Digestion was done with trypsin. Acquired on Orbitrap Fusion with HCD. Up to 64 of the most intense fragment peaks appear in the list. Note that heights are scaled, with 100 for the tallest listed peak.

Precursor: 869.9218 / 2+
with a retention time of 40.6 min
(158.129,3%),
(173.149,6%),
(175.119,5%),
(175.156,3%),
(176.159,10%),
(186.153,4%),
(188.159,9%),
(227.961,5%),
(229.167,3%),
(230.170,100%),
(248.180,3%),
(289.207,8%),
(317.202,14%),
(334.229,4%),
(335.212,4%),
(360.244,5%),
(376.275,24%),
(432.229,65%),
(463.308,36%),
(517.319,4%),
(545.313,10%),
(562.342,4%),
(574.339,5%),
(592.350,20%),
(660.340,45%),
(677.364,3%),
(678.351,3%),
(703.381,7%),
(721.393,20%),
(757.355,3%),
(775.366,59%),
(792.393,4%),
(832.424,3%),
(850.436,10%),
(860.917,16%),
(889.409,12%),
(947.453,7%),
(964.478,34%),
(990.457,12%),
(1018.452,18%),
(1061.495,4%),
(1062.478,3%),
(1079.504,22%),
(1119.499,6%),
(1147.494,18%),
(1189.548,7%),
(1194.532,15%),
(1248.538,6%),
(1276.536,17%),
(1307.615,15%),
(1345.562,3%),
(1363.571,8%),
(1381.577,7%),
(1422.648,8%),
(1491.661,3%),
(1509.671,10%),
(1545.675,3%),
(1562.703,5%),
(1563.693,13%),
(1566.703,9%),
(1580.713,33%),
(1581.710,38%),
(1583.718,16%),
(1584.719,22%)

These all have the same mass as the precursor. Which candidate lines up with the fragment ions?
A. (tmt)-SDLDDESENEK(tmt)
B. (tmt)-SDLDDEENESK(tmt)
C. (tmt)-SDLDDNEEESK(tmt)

Answer: C
b and y ions matched to peaks: 12 for A, 16 for B and 20 for C.

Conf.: 0.99
Annotation: 230.170 is tag ion, 289.207 is a1, 317.202 is b1, 376.275 is y1, 432.229 is b2, 463.308 is y2, 517.319 is a3, 545.313 is b3, 574.339 is y3-H2O, 592.350 is y3, 660.340 is b4, 703.381 is y4-H2O, 721.393 is y4, 757.355 is b5-H2O, 775.366 is b5, 832.424 is y5-H2O, 850.436 is y5, 860.917 is prec-H2O²⁺, 889.409 is b6, 947.453 is y6-NH3, 964.478 is y6, 990.457 is a7, 1018.452 is b7, 1061.495 is y7-H2O, 1062.478 is y7-NH3, 1079.504 is y7, 1119.499 is a8, 1147.494 is b8, 1194.532 is y8, 1248.538 is a9, 1276.536 is b9, 1307.615 is y9, 1345.562 is b10-H2O, 1363.571 is b10, 1422.648 is y10